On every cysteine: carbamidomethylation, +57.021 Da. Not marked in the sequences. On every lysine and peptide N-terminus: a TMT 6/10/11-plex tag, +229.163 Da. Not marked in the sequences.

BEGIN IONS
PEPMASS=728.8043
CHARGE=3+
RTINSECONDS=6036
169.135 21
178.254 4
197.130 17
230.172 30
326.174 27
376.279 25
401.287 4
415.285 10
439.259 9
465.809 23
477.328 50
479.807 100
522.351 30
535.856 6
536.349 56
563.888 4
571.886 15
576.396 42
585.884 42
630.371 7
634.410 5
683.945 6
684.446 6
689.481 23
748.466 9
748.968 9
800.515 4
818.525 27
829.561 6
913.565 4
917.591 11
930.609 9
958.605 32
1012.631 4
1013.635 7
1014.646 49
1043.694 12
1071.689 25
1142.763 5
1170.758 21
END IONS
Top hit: LKEEIVPVEIVTK
How sure: 99%
Modifications: only the fixed ones
Formula: C93[13C]12H181N18[15N]3O27
Calculated monoisotopic mass: 2183.3749 Da
Mass error: +7.4 ppm
Matched intensity: 86%
Organism: Desulfitobacterium hafniense
Residues whose order the peaks leave open: L1-E3
Fragment assignments:
479.807,b4^2
536.349,b5^2
477.328,y2
1014.646,y7
585.884,b6^2
576.396,y3
958.605,b4
230.172,whole tag
818.525,y5
326.174,PVE internal
1071.689,b5
376.279,y1
689.481,y4
1170.758,b6
169.135,VP-28 internal
197.130,VP internal
1043.694,a5
917.591,y6
415.285,b3^2
439.259,EIVP internal
748.968,b9^2 M+1
748.466,b9^2
930.609,a4
829.561,b3
684.446,b8^2 M+1
683.945,b8^2
1142.763,a6
634.410,b7^2
800.515,y5-18

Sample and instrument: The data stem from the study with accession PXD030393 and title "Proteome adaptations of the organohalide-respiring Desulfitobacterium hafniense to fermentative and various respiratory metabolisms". Sample species: Desulfitobacterium hafniense DCB-2. Experimental condition: strain: DCB-2; material: cells; extract: OFF-Gel peptide fraction; fraction: 02. Proteins were proteolysed with trypsin. The measurements used Orbitrap Fusion Lumos as the mass spectrometer and HCD for fragmentation.